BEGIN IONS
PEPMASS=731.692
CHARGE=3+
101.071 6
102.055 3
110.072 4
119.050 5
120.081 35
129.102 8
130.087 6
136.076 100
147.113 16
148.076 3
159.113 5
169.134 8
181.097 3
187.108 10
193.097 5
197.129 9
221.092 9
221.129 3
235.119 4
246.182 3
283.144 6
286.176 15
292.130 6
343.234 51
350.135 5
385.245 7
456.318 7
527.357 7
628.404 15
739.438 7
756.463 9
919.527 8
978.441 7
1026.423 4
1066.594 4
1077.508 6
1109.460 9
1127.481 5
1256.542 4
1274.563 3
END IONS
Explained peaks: 147.113 y1 | 246.182 y2 | 343.234 y3 | 456.318 y4 | 527.357 y5 | 628.404 y6 | 756.463 y7 | 919.527 y8 | 1066.594 y9 | 221.092 b2 | 350.135 b3 | 1026.423 b9 | 1127.481 b10 | 129.102 y1-H2O | 130.087 y1-NH3 | 739.438 y7-NH3 | 1109.460 b10-H2O | 1256.542 b11-H2O | 193.097 a2 | 169.134 internal PV-CO | 197.129 internal PV | 235.119 internal PH | 286.176 internal TAL | 292.130 internal YQ | 101.071 imm(Q) | 102.055 imm(E) | 110.072 imm(H) | 120.081 imm(F) | 136.076 imm(Y)
Candidate: YGENPHQEATFYQTALPVK
Confidence: very strong
Alternative assignments: nothing close
Elemental formula: C100H145N25O31
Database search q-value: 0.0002
From protein: Bifunctional purine biosynthesis protein PurH (purH, P12048)
Residues: 215-233
Organism: Bacillus subtilis
Residues whose order the peaks leave open: Y1-G2, N4-A9

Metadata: Organism of origin: Bacillus subtilis subsp. subtilis str. 168. Proteolytic enzyme: trypsin. MS instrument: Q Exactive.